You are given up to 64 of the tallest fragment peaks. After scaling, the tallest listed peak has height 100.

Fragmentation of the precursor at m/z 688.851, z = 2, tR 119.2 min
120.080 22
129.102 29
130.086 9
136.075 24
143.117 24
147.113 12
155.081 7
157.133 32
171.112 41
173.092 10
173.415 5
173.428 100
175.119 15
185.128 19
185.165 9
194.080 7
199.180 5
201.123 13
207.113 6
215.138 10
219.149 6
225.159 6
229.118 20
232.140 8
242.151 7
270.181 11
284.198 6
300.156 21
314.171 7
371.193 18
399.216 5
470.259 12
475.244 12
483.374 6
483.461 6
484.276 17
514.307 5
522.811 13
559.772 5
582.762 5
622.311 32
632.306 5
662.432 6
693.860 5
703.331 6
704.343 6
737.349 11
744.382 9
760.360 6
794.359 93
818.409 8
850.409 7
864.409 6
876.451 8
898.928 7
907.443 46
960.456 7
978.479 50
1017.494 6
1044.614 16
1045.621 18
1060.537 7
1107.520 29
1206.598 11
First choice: VAVEALGDFGWGR
Posterior probability: 0.99
Runners-up: -
Modified residues: none; Formula: C63H93N17O18; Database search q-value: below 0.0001; Neutral mass: 1375.687 Da
Fragment ions: immonium F 120.080, a2 143.117, int AL-CO 157.133, b2 171.112, y1 175.119, int AL 185.128, int VE-CO 201.123, int VE 229.118, y2 232.140, int ALG 242.151, b3 270.181, int AVE 300.156, int EAL 314.171, int AVEA 371.193, b5 470.259, y4 475.244, y5 622.311, y7 794.359, y8 907.443, y9-H2O 960.456, y9 978.479, y10 1107.520, y11 1206.598

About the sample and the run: Sample details: material: cell lysate; treatment: vehicle (DMSO); time: 4 h. Digestion was done with trypsin. Spectra from Orbitrap Fusion.